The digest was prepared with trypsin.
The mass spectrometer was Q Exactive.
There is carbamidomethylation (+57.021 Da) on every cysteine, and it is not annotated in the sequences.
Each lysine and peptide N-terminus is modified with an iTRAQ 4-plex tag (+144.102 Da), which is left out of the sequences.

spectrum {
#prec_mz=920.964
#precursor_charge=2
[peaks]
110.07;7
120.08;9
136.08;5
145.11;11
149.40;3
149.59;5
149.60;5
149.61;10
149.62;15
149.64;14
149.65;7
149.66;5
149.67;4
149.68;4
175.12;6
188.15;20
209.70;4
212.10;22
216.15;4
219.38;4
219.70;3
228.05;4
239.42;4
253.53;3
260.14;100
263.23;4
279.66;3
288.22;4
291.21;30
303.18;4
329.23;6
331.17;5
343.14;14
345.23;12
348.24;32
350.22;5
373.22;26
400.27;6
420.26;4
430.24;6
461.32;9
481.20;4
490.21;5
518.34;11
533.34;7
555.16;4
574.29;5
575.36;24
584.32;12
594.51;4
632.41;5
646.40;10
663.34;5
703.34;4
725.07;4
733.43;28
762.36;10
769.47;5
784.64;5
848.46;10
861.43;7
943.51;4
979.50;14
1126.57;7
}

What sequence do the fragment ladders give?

The precursor at m/z 920.964 with charge 2+ has a neutral mass of 1839.913 Da.

y ladder (C-terminus first), start = water + proton (19.018):
y1 291.21: +272.19 = K(+144.10)
y2 348.24: +57.03 = G
y3 461.32: +113.08 = L/I
y4 518.34: +57.02 = G
y5 575.36: +57.02 = G
y6 646.40: +71.04 = A
y7 733.43: +87.03 = S
y8 848.46: +115.03 = D
y9 979.50: +131.04 = M
y10 1126.57: +147.07 = F
From the end of the y ladder to the whole peptide (MH+): 714.35 = a gap (residues unknown)

Reading the b ions from the N-terminus, with a proton (1.007) as the start:
b1 260.14: +259.13 = D with the terminal +144.10
b2 373.22: +113.08 = L/I
b4 584.32: +211.10 = tentatively N + P, order unknown

Joining the ladders at b 584.32 and y 1126.57: 131.04 = M

From these steps alone: DL(211.10 Da)MFMDSAGGLGK. I and L are not distinguished.

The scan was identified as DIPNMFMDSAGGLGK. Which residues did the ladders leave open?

211.10: PN, 211.096 by calculation
Total: 1839.910 Da calculated, 1839.913 Da from the precursor.

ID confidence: very strong, 99%
What each peak is:
| m/z | ion |
|---|---|
| 120.08 | imm F |
| 145.11 | tag ion |
| 212.10 | internal-PN |
| 260.14 | b1 |
| 291.21 | y1 |
| 343.14 | internal-PNM |
| 345.23 | a2 |
| 348.24 | y2 |
| 373.22 | b2 |
| 461.32 | y3 |
| 490.21 | internal-PNMF |
| 518.34 | y4 |
| 575.36 | y5 |
| 584.32 | b4 |
| 646.40 | y6 |
| 733.43 | y7 |
| 848.46 | y8 |
| 979.50 | y9 |
| 1126.57 | y10 |